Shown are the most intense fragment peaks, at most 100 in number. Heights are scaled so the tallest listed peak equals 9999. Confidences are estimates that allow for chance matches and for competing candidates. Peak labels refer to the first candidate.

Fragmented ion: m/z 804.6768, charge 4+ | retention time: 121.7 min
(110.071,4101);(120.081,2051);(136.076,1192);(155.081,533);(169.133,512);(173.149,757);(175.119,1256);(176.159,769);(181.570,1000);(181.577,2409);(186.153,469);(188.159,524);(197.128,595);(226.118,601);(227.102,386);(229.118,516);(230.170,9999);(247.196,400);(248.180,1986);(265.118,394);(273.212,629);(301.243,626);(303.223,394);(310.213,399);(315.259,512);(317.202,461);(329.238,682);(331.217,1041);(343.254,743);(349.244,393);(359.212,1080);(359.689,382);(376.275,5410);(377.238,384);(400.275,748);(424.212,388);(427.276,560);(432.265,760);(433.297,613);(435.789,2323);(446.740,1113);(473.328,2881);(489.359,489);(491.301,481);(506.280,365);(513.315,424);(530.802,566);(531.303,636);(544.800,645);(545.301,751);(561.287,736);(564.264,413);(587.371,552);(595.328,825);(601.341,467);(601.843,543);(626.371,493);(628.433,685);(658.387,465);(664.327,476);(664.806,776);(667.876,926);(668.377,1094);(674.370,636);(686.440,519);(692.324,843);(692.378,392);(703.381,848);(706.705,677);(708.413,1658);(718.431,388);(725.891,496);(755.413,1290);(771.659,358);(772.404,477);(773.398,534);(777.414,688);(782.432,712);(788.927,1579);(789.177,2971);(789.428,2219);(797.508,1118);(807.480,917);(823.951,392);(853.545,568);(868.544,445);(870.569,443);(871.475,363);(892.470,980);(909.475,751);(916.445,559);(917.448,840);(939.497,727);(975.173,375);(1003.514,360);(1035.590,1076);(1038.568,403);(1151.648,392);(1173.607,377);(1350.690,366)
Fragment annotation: 376.275: y1, 870.569: y5, 435.789: y5²⁺, 667.876: y9²⁺, 331.217: b1, 432.265: b2, 595.328: b3, 708.413: b4, 807.480: b5, 1035.590: b7, 1350.690: b10, 628.433: y3-NH3, 853.545: y5-NH3, 427.276: y5-NH3²⁺, 491.301: y6-H2O²⁺, 303.223: a1, 120.081: immonium F, 136.076: immonium Y, 230.170: tag ion, 668.377: y9²⁺ M+1
Ranking:
  (+229.16)-TTYLVLDEADRM(+15.99)LDMGFEPQIRK(+229.16) (prob. 80%)
  (+229.16)-TTYLVLDEADRMLDM(+15.99)GFEPQIRK(+229.16) (prob. 5%)
The site of the modification is ambiguous.
Species: Mus musculus | Neutral mass: 3214.678 Da

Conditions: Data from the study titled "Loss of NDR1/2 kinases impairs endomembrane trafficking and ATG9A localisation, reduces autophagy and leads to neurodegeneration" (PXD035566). Source organism: Mus musculus. The sample: strain: C57BL/6J background; material: hippocampus; time: postnatal day 20; extract: total proteome (phospho-enrichment flow-through), high-pH reversed-phase fraction; tmt mix: 5 control and 5 Ndr1/2 double knockout hippocampi; fraction: high-pH fraction 4. Proteolysis: trypsin. Measured on Orbitrap Eclipse (HCD).